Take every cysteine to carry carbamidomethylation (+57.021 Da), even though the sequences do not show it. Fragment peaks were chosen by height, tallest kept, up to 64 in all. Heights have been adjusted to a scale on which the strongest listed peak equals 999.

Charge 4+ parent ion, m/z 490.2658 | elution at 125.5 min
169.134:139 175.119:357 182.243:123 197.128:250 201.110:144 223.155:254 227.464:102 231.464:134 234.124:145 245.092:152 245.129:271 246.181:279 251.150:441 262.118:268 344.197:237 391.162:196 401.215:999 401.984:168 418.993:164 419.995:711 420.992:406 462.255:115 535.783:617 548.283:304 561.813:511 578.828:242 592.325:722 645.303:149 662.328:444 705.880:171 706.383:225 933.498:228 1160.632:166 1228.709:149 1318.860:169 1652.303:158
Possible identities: {"HLGFNRPTFLINFPER": "99%"}
Molecular formula: C92H136N26O22
Calculated monoisotopic mass: 1957.0323 Da
Bonds covered: 8 of 15
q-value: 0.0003
Species: Aquifex aeolicus
Precursor neutral mass: 1957.034 Da
Order taken from the database: H1-L2, G3-T8, P14-E15
Annotated peaks:
169.134 139 unknown
175.119 357 y1+
182.243 123 unknown
197.128 250 unknown
201.110 144 y3++
223.155 254 a2+
227.464 102 unknown
231.464 134 unknown
234.124 145 int FN-CO
245.092 152 unknown
245.129 271 int FP
246.181 279 unknown
251.150 441 b2+
262.118 268 int FN
344.197 237 unknown
391.162 196 unknown
401.215 999 y3+
401.984 168 unknown
418.993 164 unknown
419.995 711 unknown
420.992 406 unknown
462.255 115 b8++
535.783 617 b9++
548.283 304 y4+
561.813 511 unknown
578.828 242 unknown
592.325 722 b10++
645.303 149 y5-NH3+
662.328 444 y5+
705.880 171 b12++
706.383 225 b12++ 13C
933.498 228 unknown
1160.632 166 unknown
1228.709 149 unknown
1318.860 169 unknown
1652.303 158 unknown

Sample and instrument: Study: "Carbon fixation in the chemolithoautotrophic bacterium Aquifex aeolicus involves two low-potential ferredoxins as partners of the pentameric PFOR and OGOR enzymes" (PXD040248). Species: Aquifex aeolicus. The sample: strain: VF5; material: cells; medium: SME mineral medium with H2/CO2 and thiosulfate; time: late exponential phase; extract: soluble fraction. The protease here was trypsin. Precursors were fragmented using HCD; instrument: Q Exactive.